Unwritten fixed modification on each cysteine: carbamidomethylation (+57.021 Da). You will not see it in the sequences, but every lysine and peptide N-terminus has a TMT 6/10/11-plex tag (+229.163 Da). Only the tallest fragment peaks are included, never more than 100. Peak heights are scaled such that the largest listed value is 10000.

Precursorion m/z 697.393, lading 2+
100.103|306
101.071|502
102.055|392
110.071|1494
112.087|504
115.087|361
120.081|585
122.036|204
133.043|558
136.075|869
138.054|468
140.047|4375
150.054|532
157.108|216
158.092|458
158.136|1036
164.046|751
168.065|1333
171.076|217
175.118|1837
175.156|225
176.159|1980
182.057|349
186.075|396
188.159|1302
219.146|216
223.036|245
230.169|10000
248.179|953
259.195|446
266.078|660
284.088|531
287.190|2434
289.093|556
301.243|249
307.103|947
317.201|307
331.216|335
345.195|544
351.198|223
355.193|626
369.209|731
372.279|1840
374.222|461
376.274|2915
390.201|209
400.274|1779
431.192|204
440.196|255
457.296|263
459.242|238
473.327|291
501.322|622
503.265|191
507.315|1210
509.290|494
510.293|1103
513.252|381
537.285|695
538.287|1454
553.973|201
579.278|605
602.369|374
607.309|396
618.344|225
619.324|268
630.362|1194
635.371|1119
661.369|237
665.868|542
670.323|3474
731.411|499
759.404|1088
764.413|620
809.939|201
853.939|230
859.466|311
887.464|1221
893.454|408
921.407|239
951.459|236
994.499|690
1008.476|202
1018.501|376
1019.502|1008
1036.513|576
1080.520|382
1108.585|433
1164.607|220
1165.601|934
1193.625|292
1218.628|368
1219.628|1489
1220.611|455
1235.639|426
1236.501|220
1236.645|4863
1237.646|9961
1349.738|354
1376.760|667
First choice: GITEEQMK
Confidence: 99%
Bonds covered: 7 of 7
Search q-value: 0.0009
Observed mass: 1392.771 Da
Stretches of unproven order: none
Interpreted peaks: 230.169 = tag ion, 376.274 = y1, 287.190 = b1, 372.279 = a2, 400.274 = b2, 887.464 = b6, 507.315 = y2, 630.362 = b4, 635.371 = y3, 759.404 = b5, 994.499 = y6, 501.322 = b3, 764.413 = y4, 101.071 = Q immonium, 731.411 = a5, 259.195 = a1, 893.454 = y5, 102.055 = E immonium, 1018.501 = b7, 602.369 = a4, 859.466 = a6, 473.327 = a3, 618.344 = y3-NH3

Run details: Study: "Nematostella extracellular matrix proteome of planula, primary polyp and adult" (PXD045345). Material from Nematostella vectensis was analysed. Conditions of this sample: material: decellularized mesoglea (extracellular matrix). The protein sample was treated with trypsin for digestion. The instrument was Q Exactive.